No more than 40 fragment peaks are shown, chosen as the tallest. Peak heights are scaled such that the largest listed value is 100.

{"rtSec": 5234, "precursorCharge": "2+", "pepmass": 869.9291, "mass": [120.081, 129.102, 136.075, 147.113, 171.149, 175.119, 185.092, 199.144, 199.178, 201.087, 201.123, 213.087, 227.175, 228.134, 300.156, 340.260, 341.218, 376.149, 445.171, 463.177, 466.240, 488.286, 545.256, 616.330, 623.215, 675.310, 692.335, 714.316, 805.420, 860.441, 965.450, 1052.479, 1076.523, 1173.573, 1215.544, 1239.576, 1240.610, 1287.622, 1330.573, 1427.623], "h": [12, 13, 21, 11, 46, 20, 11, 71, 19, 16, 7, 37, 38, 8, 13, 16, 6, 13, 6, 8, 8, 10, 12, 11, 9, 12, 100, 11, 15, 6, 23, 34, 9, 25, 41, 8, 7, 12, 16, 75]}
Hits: {"VVIPDYSC(cam)IPEQYR": 0.99}
Calculated mass: 1737.8396 Da
Mass error: +2.3 ppm
Explained intensity: 68%
Measured neutral mass: 1737.844 Da
Residues the ladder does not order: P10-E11, Q12-Y13
Explained peaks:
- 175.119: y1
- 466.240: y3
- 692.335: y5
- 805.420: y6
- 965.450: y7
- 1052.479: y8
- 1215.544: y9
- 1330.573: y10
- 1427.623: y11
- 714.316: y11^2+
- 199.144: b2
- 675.310: y5-NH3
- 171.149: a2
- 185.092: internal-PD-CO
- 213.087: internal-PD
- 376.149: internal-PDY
- 623.215: internal-PDYSC(cam)
- 136.075: Imm-Y
Probably mixed in: ILLINPTDSDAVGNAVK, 2+, precursor 870.48. Ions: y1 147.113, b2 227.175, b3 340.260, y5 488.286, y9 860.441, y11 1076.523, y12 1173.573, y13 1287.622

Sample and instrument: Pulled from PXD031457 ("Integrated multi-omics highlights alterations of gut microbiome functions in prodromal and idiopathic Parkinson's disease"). Sample conditions: organism: human gut metagenome; material: feces. Protease used: trypsin. Data acquired on Q Exactive HF.